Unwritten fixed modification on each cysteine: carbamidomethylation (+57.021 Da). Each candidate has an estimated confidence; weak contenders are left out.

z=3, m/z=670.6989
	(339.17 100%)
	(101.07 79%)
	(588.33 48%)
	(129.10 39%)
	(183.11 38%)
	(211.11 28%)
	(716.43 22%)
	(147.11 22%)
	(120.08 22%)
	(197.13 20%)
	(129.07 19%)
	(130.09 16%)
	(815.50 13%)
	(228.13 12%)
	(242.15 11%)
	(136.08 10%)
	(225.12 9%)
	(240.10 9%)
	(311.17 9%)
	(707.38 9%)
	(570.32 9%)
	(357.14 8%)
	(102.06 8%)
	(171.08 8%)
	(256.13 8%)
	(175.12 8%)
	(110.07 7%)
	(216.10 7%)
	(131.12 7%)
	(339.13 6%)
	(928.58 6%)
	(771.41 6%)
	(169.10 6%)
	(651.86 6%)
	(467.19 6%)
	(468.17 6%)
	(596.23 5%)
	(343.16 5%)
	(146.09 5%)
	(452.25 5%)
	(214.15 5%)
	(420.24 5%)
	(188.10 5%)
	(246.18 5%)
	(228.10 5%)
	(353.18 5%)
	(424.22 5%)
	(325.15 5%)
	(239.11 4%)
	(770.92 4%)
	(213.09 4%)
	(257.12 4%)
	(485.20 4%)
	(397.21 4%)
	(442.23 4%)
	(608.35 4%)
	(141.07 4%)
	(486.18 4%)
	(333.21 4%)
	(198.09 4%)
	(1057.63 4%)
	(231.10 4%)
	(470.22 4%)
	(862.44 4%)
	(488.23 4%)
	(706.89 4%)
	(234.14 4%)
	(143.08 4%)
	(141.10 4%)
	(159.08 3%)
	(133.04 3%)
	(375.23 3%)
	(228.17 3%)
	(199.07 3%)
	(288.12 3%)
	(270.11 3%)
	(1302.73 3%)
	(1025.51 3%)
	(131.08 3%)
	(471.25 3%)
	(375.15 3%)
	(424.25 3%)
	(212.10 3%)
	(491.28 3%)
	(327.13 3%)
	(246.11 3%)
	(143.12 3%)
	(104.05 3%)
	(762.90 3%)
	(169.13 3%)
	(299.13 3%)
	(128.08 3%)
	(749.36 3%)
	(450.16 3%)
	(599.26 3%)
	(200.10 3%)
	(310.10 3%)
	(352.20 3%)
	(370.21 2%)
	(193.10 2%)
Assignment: [Gln->pyro-Glu]-QVQLQQSGTELVKPASSVK
Probability correct: 0.99
Competing matches: none in contention
PTMs: cyclisation to pyroglutamate on the N-terminus
Calculated mass: 2009.0793 Da
Mass error: -2.2 ppm
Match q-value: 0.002
Species: Rattus norvegicus
Annotated peaks:
m/z 101.07: imm Q
m/z 102.06: imm E
m/z 129.10: y1-H2O
m/z 130.09: y1-NH3
m/z 131.08: internal-GT-CO
m/z 141.07: internal-GT-H2O
m/z 141.10: internal-PA-CO
m/z 147.11: y1
m/z 159.08: internal-GT
m/z 169.10: internal-PA
m/z 183.11: a2
m/z 188.10: internal-QS-CO
m/z 193.10: b2-H2O
m/z 198.09: internal-QS-H2O
m/z 211.11: b2
m/z 213.09: internal-TE-H2O
m/z 214.15: internal-QL-CO
m/z 216.10: internal-QS
m/z 228.10: internal-SGT-H2O
m/z 228.13: internal-VQ
m/z 228.17: y2-H2O
m/z 231.10: internal-TE
m/z 242.15: internal-QL
m/z 246.11: internal-SGT
m/z 246.18: y2
m/z 256.13: internal-PAS
m/z 257.12: internal-QQ
m/z 270.11: internal-GTE-H2O
m/z 288.12: internal-GTE
m/z 311.17: a3
m/z 333.21: y3
m/z 339.17: b3
m/z 343.16: internal-PASS
m/z 370.21: internal-QLQ
m/z 375.15: internal-SGTE
m/z 420.24: y4
m/z 424.25: a4
m/z 442.23: internal-PASSV
m/z 452.25: b4
m/z 491.28: y5
m/z 570.32: y6-H2O
m/z 588.33: y6
m/z 608.35: y12^2+
m/z 651.86: y13^2+
m/z 706.89: y14-H2O^2+
m/z 707.38: y14-NH3^2+
m/z 716.43: y7
m/z 770.92: y15-H2O^2+
m/z 771.41: y15-NH3^2+
m/z 815.50: y8
m/z 928.58: y9
m/z 1057.63: y10
m/z 1302.73: y13

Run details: Sample origin: Rattus norvegicus. Conditions of this sample: method: nanoLC-MS/MS, data-dependent acquisition, label-free. Proteins were digested with trypsin.